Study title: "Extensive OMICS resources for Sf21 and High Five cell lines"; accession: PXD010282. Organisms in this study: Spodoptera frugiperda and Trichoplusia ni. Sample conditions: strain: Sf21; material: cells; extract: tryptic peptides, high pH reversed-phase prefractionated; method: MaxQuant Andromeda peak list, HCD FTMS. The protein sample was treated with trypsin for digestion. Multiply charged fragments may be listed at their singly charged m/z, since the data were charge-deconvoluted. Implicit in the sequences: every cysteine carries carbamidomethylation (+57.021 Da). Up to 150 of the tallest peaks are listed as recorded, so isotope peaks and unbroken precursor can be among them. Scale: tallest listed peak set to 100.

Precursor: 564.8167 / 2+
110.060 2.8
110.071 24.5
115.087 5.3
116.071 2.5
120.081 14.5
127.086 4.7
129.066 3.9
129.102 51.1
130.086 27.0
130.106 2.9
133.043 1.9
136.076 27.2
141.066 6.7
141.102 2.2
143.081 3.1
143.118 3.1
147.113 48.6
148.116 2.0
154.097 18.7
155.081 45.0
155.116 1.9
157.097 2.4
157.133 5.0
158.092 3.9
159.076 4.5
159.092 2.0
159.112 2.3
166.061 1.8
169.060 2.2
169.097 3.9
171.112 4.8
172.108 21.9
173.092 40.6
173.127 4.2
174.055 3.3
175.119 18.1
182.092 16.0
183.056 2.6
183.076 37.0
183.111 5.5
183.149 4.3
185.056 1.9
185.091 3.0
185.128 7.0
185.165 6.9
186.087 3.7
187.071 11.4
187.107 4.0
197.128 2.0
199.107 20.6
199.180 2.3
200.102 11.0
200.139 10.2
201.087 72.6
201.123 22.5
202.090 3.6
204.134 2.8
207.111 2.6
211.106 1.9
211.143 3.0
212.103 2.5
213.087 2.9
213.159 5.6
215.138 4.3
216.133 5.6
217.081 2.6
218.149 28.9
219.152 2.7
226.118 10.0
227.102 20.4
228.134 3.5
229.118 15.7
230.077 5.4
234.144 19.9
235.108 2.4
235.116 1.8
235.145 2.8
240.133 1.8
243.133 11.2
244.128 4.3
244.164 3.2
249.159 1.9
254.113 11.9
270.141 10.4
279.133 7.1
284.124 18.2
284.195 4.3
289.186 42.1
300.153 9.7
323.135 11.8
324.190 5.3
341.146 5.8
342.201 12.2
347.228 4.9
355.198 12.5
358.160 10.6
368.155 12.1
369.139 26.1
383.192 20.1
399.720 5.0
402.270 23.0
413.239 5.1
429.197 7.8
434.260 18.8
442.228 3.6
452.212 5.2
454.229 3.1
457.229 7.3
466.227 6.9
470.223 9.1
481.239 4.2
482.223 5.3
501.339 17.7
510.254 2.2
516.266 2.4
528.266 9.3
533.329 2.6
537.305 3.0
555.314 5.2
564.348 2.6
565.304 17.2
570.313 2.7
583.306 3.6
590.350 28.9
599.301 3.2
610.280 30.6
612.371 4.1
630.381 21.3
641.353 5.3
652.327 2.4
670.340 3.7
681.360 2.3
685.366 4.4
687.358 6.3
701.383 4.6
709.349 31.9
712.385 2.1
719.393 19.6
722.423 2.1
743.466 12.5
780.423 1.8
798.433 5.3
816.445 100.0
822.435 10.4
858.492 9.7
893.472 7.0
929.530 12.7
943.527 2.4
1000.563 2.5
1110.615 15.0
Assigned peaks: y(1) +K = 147.113 | y(2) +A = 218.149 | y(3) +A = 289.186 | y(4) +I = 402.270 | y(5) +V = 501.339 | y(6) +E = 630.381 | y(7) +L = 743.466 | y(8) +D = 858.492 | y(9) +A = 929.530 | y(10) +A = 1000.563 | b(2) +QA = 200.102 | y(1)-H2O = 129.102 | y(1)-NH3 = 130.086 | y(2)-H2O = 200.139 | y(2)-NH3 = 201.123 | y(6)-H2O = 612.371 | b(2)-H2O = 182.092 | b(2)-NH3 = 183.076 | b(3)-NH3 = 254.113 | b(4)-H2O = 368.155 | b(4)-NH3 = 369.139 | b(5)-H2O = 481.239 | b(5)-NH3 = 482.223 | b(6)-H2O = 610.280 | b(7)-H2O = 709.349 | b(8)-H2O = 822.435 | b(9)-H2O = 893.472 | a(2) = 172.108 | internal-VIA = 284.195 | internal-ADL = 300.153 | internal-LEV-H2O = 324.190 | internal-LEV = 342.201 | internal-DLE = 358.160 | internal-EVIA = 413.239 | internal-ADLE = 429.197 | internal-DLEV = 457.229 | y(1)-H2O 13C = 130.106 | y(1) 13C = 148.116 | y(2) 13C = 219.152
Peptide: QAADLEVIAAK - very strong, 99%
Formula: C49H85N13O17; Theoretical neutral mass: 1127.6186 Da; Mass error: +0.2 ppm; Explained intensity: 40%; Protein match: SFRICE_012484 (SFRICE_012484, A0A2H1VRR7); Position in protein: 159-169; Order not shown by the fragments: none